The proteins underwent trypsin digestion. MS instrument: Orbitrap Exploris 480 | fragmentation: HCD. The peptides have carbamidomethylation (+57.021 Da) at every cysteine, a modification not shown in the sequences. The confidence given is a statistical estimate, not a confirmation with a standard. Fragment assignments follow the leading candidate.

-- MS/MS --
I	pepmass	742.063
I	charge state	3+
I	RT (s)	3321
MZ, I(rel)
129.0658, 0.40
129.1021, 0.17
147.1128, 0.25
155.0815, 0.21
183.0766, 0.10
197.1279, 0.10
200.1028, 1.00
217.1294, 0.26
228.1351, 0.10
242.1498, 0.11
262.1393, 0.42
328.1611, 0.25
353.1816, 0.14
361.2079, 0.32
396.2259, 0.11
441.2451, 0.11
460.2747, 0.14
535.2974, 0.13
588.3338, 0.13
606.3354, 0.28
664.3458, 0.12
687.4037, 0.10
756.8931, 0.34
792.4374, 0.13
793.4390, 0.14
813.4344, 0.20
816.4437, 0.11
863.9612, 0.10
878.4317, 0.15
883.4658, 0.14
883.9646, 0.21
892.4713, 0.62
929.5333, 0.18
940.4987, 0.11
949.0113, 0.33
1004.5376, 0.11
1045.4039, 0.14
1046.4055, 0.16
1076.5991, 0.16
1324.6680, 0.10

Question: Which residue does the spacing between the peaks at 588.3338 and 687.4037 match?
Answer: Gap: 99.0699 | Match: valine (V) | Residue mass: 99.0684

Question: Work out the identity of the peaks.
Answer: 129.0658: b2 | 129.1021: y1-H2O | 147.1128: y1 | 200.1028: b3 | 228.1351: int(VQ) | 242.1498: int(QL) | 262.1393: y2 | 328.1611: b4 | 361.2079: y3 | 441.2451: b5 | 460.2747: y4 | 588.3338: y5 | 687.4037: y6 | 756.8931: y14++ | 813.4344: y15++ | 816.4437: y7 | 863.9612: y16++ | 883.4658: y17-H2O++ | 883.9646: y17-NH3++ | 892.4713: y17++ | 929.5333: y8 | 940.4987: y18-NH3++ | 949.0113: y18++ | 1076.5991: y9

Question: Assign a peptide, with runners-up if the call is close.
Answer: GAAQLGTLGAGNHFLEVQVVDK - 99%